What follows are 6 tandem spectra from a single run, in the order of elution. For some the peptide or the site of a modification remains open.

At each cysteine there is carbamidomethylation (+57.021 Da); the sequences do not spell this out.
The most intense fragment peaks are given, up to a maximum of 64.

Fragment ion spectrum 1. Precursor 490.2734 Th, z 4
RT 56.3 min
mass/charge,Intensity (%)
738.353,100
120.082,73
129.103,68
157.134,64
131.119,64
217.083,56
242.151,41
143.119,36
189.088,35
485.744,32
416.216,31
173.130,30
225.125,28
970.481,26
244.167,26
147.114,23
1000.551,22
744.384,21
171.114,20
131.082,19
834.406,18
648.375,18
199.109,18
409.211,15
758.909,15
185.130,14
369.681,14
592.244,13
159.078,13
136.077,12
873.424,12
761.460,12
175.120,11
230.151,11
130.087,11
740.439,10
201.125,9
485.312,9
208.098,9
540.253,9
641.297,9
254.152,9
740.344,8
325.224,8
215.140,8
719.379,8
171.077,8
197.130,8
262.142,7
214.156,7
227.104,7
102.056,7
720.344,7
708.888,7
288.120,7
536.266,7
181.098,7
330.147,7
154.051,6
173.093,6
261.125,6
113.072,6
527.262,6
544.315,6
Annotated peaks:
147.114 y_1
262.142 y_2
416.216 y_4
544.315 y_5
740.439 y_7
1000.551 y_9
758.909 y_14++
159.078 b_2
129.103 y_1-H2O
130.087 y_1-NH3
254.152 b_3-H2O
131.082 a_2
244.167 a_3
136.077 imm. Y
Suggested sequence: ASLGLTADTKPYPVKPGDK [0.90]
PTMs: none; Formula: C88H144N22O28; Precursor error: +6.3 ppm; Share of listed intensity explained: 22%; From protein: Rho GDP-dissociation inhibitor (RDI1, Q5AND4)
Likely interfering peptide: LQPTMFDK [z=2] - b_2 242.151, y_3 409.211, y_4 540.253, y_5 641.297, y_6 738.353

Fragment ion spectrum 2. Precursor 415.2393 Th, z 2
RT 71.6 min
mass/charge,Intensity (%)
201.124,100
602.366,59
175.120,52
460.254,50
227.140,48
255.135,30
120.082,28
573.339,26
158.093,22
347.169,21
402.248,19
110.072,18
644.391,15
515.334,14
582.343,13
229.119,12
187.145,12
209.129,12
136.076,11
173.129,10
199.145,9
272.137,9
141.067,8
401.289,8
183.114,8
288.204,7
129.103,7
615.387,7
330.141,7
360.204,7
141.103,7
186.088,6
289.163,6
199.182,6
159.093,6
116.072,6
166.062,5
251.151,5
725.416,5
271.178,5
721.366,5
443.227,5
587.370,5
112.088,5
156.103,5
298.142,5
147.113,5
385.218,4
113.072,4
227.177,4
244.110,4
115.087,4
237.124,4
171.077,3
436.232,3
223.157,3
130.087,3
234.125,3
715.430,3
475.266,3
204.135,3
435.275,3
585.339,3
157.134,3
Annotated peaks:
175.120 y_1
288.204 y_2
401.289 y_3
587.370 y_4
644.391 y_5
715.430 y_6
186.088 b_2
271.178 y_2-NH3
158.093 a_2
112.088 imm. R-NH3
159.093 imm. W
Suggested sequence: NAGWLLR [0.80]; else NAGWLIR [0.15]

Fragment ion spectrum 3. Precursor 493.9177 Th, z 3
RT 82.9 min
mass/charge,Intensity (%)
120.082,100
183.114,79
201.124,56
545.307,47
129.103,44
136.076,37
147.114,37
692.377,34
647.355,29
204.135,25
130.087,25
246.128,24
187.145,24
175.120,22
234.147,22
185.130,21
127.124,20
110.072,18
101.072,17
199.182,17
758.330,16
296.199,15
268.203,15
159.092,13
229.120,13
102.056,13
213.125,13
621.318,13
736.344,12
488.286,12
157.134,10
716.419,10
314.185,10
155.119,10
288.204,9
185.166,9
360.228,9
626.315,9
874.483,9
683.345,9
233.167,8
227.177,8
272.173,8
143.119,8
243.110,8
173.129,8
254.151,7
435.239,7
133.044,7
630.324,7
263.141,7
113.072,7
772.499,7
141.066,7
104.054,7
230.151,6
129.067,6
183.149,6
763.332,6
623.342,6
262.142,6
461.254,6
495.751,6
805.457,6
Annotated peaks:
147.114 y_1
234.147 y_2
623.342 y_5
626.315 y_10++
229.120 b_2
758.330 b_6
129.103 y_1-H2O
130.087 y_1-NH3
201.124 a_2
102.056 imm. E
120.082 imm. F
Suggested sequence: DIERDEVEFLSK [0.90]
PTMs: none; Formula: C64H102N16O24; Precursor error: +4.0 ppm; Share of listed intensity explained: 31%; From protein: T-complex protein 1 subunit delta (CAALFM_C402780WA, A0A1D8PLN3)

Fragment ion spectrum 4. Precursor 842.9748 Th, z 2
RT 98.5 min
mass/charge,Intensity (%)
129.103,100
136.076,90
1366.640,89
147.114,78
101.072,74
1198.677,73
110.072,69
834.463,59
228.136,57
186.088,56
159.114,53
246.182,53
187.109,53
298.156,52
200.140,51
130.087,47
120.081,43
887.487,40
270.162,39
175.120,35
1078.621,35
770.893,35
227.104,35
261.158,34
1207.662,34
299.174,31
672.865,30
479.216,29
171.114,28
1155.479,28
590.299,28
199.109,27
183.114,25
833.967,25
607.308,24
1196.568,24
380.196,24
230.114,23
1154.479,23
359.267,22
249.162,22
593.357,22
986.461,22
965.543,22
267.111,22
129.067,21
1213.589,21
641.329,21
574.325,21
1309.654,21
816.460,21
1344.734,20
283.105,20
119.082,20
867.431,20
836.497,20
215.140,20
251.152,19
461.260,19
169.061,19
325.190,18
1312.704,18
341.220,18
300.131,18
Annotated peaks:
147.114 y_1
246.182 y_2
359.267 y_3
836.497 y_8
965.543 y_9
1078.621 y_10
1207.662 y_11
1344.734 y_12
672.865 y_12++
228.136 b_2
341.220 b_3
1213.589 b_11
129.103 y_1-H2O
130.087 y_1-NH3
590.299 b_5-NH3
1196.568 b_11-NH3
1309.654 b_12-NH3
101.072 a_1
200.140 a_2
833.967 precursor-H2O++
834.463 precursor-NH3++
171.114 int(GL)
251.152 int(LH)
267.111 int(HE)
380.196 int(LHE)
110.072 imm. H
136.076 imm. Y
Suggested sequence: QVLHELEGSYGLLVK [0.99]
PTMs: none; Formula: C77H125N19O23; Precursor error: +9.2 ppm; Share of listed intensity explained: 48%; From protein: Glutamine--fructose-6-phosphate aminotransferase [isomerizing] (GFA1, P53704)

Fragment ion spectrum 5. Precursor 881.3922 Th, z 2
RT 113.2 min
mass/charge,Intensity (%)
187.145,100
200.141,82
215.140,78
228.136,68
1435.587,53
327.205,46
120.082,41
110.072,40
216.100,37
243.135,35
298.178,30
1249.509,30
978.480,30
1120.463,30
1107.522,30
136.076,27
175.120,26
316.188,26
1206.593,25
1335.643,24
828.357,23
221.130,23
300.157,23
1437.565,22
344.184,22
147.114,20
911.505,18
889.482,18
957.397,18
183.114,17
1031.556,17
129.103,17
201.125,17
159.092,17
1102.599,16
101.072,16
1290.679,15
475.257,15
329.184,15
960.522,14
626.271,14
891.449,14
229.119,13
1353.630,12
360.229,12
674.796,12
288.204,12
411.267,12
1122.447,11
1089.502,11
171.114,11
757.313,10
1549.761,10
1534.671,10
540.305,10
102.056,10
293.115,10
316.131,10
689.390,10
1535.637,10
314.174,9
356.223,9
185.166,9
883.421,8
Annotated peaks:
175.120 y_1
626.271 y_4
757.313 y_5
828.357 y_6
957.397 y_7
1120.463 y_8
1249.509 y_9
1435.587 y_10
228.136 b_2
327.205 b_3
200.141 a_2
101.072 imm. Q
102.056 imm. E
136.076 imm. Y
159.092 imm. W
Suggested sequence: NLVWEYEAMCQYR [0.99]
PTMs: only the fixed ones; Formula: C78H112N20O23S2; Precursor error: +2.7 ppm; Share of listed intensity explained: 32%; From protein: SEC14 cytosolic factor (SEC14, P46250)

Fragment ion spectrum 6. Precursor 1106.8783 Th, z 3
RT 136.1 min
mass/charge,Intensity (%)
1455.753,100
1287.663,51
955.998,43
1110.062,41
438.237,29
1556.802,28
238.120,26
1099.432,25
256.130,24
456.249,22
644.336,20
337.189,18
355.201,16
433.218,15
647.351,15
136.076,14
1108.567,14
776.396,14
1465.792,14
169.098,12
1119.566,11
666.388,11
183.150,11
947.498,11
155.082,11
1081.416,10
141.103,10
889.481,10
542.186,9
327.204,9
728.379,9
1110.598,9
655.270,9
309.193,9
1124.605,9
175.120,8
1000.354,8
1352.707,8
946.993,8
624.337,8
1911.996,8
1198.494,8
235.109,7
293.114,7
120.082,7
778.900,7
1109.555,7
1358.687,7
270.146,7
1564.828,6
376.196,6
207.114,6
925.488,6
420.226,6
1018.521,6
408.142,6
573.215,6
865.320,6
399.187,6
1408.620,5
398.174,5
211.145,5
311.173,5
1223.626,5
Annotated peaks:
175.120 y_1
376.196 y_3
433.218 y_4
647.351 y_6
776.396 y_7
889.481 y_8
1018.521 y_9
1119.566 y_10
1287.663 y_12
644.336 y_12++
1358.687 y_13
1455.753 y_14
728.379 y_14++
1556.802 y_15
778.900 y_15++
955.998 y_19++
1110.598 y_22++
235.109 b_2
398.174 b_3
1000.354 b_8
1099.432 b_9
1198.494 b_10
1408.620 b_12
946.993 y_19-H2O++
947.498 y_19-NH3++
1081.416 b_9-H2O
207.114 a_2
141.103 int(PA-CO)
155.082 int(PG)
169.098 int(PA)
183.150 int(PI-CO)
211.145 int(PI)
238.120 int(PGT-H2O)
256.130 int(PGT)
270.146 int(TPA)
293.114 int(YE)
337.189 int(PAPA)
355.201 int(PGTV)
399.187 int(PATE)
408.142 int(YED)
438.237 int(PAPAT)
456.249 int(PGTVT)
120.082 imm. F
136.076 imm. Y
Suggested sequence: SFYEDDENVVPIPGTVTPAPATELETLGSNR [0.99]
PTMs: none; Formula: C145H224N36O53; Precursor error: +5.8 ppm; Share of listed intensity explained: 78%; From protein: MICOS complex subunit (CAALFM_C105490CA, Q5A2C6)

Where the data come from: Organism(s): Candida albicans. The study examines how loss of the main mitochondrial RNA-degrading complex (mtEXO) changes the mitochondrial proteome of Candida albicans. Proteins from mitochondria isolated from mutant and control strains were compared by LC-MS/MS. Experimental condition: material: isolated mitochondria; extract: FASP trypsin digest. The digest was prepared with trypsin. Spectra from LTQ Orbitrap Elite, fragmentation method HCD.